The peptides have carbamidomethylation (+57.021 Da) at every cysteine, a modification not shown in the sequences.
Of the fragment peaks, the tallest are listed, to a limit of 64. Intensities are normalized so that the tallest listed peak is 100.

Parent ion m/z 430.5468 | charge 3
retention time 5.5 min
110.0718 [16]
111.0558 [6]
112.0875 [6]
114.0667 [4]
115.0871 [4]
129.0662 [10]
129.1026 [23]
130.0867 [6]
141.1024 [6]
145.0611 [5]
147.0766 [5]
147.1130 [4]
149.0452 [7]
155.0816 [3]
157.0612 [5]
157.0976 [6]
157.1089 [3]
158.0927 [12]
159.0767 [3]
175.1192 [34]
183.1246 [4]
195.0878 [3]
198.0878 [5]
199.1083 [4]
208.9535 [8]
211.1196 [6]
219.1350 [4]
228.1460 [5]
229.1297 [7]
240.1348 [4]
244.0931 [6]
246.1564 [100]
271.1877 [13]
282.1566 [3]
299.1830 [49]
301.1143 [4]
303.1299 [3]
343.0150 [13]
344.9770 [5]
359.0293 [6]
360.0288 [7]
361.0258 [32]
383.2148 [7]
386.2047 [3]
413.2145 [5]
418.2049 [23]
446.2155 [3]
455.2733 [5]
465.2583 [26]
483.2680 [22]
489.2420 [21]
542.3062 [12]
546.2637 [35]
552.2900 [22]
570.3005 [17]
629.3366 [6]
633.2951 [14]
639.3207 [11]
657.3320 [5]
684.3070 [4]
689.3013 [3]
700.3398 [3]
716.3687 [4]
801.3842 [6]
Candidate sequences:
1. RAAPSSSSGAGDAR (secure, 99%)
Elemental formula: C49H84N20O21 | Calculated mass: 1288.6120 Da | Precursor mass error: +5.1 ppm | Share of listed intensity explained: 69% | Backbone bonds with an ion: 10 of 13 | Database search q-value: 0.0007 | Protein: Lysophosphatidylcholine acyltransferase 1 (Lpcat1, Q3TFD2) | Position in protein: 9-22 | Species: Mus musculus | Observed mass: 1288.619 Da | Termini: one end was not made by the enzyme | Residues the ladder does not order: R1-A2, P4-S5, G11-D12
Assigned peaks:
110.0718 [16] unknown
111.0558 [6] unknown
112.0875 [6] imm. R-NH3
114.0667 [4] unknown
115.0871 [4] unknown
129.0662 [10] internal GA
129.1026 [23] unknown
130.0867 [6] unknown
141.1024 [6] unknown
145.0611 [5] internal SG
147.0766 [5] unknown
147.1130 [4] unknown
149.0452 [7] unknown
155.0816 [3] unknown
157.0612 [5] unknown
157.0976 [6] unknown
157.1089 [3] y1-H2O
158.0927 [12] y1-NH3
159.0767 [3] unknown
175.1192 [34] y1
183.1246 [4] unknown
195.0878 [3] unknown
198.0878 [5] unknown
199.1083 [4] unknown
208.9535 [8] unknown
211.1196 [6] b2-NH3
219.1350 [4] unknown
228.1460 [5] b2
229.1297 [7] y2-NH3
240.1348 [4] internal AAP
244.0931 [6] internal AGD
246.1564 [100] y2
271.1877 [13] a3
282.1566 [3] b3-NH3
299.1830 [49] b3
301.1143 [4] internal GAGD
303.1299 [3] internal SSGA
343.0150 [13] unknown
344.9770 [5] unknown
359.0293 [6] unknown
360.0288 [7] unknown
361.0258 [32] unknown
383.2148 [7] unknown
386.2047 [3] unknown
413.2145 [5] unknown
418.2049 [23] y4
446.2155 [3] unknown
455.2733 [5] a5
465.2583 [26] b5-H2O
483.2680 [22] b5
489.2420 [21] y5
542.3062 [12] a6
546.2637 [35] y6
552.2900 [22] b6-H2O
570.3005 [17] b6
629.3366 [6] a7
633.2951 [14] y7
639.3207 [11] b7-H2O
657.3320 [5] b7
684.3070 [4] unknown
689.3013 [3] unknown
700.3398 [3] unknown
716.3687 [4] unknown
801.3842 [6] b9

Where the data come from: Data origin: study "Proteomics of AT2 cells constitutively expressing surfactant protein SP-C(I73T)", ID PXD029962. In terms of species, the sample is from Mus musculus. Sample details: strain: C57BL/6J; material: isolated lung alveolar type 2 cells; genotype: Sftpc I73T knock-in with Emc3 deletion in AT2 cells (I73T/CreERT;Emc3 flox/flox). Peptides were produced with trypsin as the protease. Note that the data were acquired on Q Exactive HF with HCD fragmentation.